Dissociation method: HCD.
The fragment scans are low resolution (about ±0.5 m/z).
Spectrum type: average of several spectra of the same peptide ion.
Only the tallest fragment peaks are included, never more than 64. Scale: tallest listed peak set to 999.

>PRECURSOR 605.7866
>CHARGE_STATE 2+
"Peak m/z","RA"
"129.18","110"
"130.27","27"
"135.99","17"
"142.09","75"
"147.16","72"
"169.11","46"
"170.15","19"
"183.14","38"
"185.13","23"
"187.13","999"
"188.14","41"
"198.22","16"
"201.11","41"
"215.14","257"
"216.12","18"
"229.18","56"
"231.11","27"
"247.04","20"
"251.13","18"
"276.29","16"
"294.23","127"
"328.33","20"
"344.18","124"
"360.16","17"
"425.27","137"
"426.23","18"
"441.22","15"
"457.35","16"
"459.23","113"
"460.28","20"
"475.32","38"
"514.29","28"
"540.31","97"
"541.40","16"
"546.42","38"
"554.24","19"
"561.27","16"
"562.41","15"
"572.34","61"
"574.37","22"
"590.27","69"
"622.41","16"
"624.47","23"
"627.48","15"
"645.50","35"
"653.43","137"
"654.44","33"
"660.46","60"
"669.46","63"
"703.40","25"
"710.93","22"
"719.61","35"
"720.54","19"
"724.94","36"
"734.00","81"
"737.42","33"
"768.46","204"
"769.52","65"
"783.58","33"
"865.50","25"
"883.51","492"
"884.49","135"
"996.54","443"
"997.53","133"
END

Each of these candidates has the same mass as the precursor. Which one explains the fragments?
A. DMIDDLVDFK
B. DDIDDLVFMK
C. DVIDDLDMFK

C, that is, DVIDDLDMFK.

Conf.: 0.99
Peak assignments: 129.18: y1-H2O+; 147.16: y1+; 187.13: a2+; 215.14: b2+; 294.23: y2+; 328.33: b3+; 425.27: y3+ or b4-H2O+; 540.31: y4+; 541.40: y4+ iso1; 653.43: y5+; 654.44: y5+ iso1; 768.46: y6+; 769.52: y6+ iso1; 865.50: y7-H2O+; 883.51: y7+; 884.49: y7+ iso1; 996.54: y8+; 997.53: y8+ iso1